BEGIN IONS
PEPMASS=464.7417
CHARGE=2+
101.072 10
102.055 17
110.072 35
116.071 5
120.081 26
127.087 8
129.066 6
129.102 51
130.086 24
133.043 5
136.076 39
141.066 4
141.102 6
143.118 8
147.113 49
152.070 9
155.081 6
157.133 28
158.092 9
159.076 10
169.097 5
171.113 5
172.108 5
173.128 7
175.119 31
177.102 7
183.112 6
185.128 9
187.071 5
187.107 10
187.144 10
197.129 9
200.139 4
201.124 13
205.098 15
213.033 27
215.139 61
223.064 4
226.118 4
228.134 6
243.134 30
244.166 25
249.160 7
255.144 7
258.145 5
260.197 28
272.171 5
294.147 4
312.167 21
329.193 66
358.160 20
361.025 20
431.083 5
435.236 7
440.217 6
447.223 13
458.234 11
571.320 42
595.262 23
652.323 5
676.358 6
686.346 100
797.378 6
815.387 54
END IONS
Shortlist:
- IEDLEPGR (0.99)
Elemental formula: C39H65N11O15; Theoretical neutral mass: 927.4662 Da; Explained intensity: 43%; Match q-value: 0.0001; Neutral mass: 927.469 Da; Order taken from the database: P6-G7
Marked peaks: E immonium 102.06; int PG-CO 127.09; int PG 155.08; y1-NH3 158.09; y1 175.12; a2 215.14; b2 243.13; y3-NH3 312.17; y3 329.19; b3 358.16; y4 458.23; y5 571.32; y6 686.35; y7-H2O 797.38; y7 815.39

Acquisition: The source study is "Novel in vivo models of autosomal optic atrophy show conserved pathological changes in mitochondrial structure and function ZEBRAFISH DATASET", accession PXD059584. Species: Danio rerio. Experimental condition: material: larval heads. enzyme=trypsin. Data were collected on Q Exactive. Peaks come from MaxQuant's processed lists, in which most multiply charged fragments are given as 1+.